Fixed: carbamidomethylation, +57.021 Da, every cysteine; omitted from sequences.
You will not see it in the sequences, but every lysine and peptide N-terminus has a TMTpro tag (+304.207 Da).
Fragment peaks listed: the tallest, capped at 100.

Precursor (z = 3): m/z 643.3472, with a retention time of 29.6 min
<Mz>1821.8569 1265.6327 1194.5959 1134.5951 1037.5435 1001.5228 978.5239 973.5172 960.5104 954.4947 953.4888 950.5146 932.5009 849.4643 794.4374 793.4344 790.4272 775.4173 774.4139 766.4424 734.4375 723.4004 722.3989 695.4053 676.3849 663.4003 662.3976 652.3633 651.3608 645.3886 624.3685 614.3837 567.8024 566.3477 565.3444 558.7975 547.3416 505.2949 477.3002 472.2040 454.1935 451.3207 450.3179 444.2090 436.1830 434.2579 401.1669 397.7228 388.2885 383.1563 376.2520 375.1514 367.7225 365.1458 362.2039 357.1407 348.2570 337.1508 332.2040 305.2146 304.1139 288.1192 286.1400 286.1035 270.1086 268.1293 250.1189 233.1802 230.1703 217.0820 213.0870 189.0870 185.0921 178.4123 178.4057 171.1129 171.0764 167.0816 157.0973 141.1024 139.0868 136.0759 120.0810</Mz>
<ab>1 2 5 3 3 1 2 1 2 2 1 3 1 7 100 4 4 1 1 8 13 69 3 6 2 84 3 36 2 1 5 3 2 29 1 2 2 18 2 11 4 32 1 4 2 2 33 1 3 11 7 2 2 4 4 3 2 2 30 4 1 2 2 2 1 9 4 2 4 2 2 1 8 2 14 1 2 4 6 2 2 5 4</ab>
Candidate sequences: {"AEFAAPSTDAPDK": "99%"}
Calculated mass: 1927.0184 Da
Error: +0.7 ppm
Matched intensity: 84%
Bond coverage: 12 of 12
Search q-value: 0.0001
Precursor neutral mass: 1927.020 Da
Order not fixed by the main ion series: none
Annotated peaks:
ion	m/z
immonium F	120.0810
int. PS-28	157.0973
int. PS-18	167.0816
int. ST-18	171.0764
int. PS	185.0921
int. ST	189.0870
int. PD	213.0870
int. TD	217.0820
int. PST-18	268.1293
int. TDA-18	270.1086
int. STD-18	286.1035
int. PST	286.1400
int. TDA	288.1192
int. STD	304.1139
cleaved tag	305.2146
y3(2+)	332.2040
a1	348.2570
y4(2+)	367.7225
int. STDA	375.1514
b1	376.2520
int. PSTD	401.1669
y1	451.3207
int. PSTDA	472.2040
a2	477.3002
b2	505.2949
y8-18(2+)	558.7975
y2	566.3477
y8(2+)	567.8024
a3	624.3685
y3-18	645.3886
b3	652.3633
y3	663.4003
a4	695.4053
b4	723.4004
y4	734.4375
a5	766.4424
b5	794.4374
y5	849.4643
y6-18	932.5009
y6	950.5146
b7-18	960.5104
b7	978.5239
y7	1037.5435
y8	1134.5951
b9	1194.5959
b10	1265.6327

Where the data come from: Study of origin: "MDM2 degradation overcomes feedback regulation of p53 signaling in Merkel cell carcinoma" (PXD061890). The sample comes from Homo sapiens. Enzyme: trypsin. Acquired on Orbitrap Fusion Lumos with HCD.